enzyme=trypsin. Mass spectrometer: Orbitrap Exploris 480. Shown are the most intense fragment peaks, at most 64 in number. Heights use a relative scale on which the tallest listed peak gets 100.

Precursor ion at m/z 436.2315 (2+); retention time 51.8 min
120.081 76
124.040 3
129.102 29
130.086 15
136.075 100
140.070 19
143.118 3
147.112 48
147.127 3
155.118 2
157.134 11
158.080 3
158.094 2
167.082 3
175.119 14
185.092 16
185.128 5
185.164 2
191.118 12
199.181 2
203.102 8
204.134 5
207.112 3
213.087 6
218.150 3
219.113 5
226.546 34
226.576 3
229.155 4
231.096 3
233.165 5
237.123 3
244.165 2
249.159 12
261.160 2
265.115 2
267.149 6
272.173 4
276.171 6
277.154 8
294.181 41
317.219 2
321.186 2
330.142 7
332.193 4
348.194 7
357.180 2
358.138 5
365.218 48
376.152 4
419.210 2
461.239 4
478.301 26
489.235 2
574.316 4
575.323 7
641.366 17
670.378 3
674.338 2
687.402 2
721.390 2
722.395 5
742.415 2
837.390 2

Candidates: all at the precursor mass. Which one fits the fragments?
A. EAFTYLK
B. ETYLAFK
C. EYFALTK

Answer: B

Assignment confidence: 0.99
Peak assignments: 136.075 = Imm-Y, 120.081 = Imm-F, 365.218 = y3, 147.112 = y1, 294.181 = y2, 129.102 = y1-18, 478.301 = y4, 641.366 = y5, 130.086 = y1-17, 191.118 = internal AF-28, 157.134 = internal LA-28, 277.154 = y2-17, 203.102 = a2, 348.194 = y3-17, 213.087 = b2-18, 276.171 = y2-18, 185.128 = internal LA, 219.113 = internal AF, 376.152 = b3-18, 231.096 = b2, 237.123 = internal TY-28, 742.415 = y6, 321.186 = y5^2, 265.115 = internal TY, 489.235 = b4-18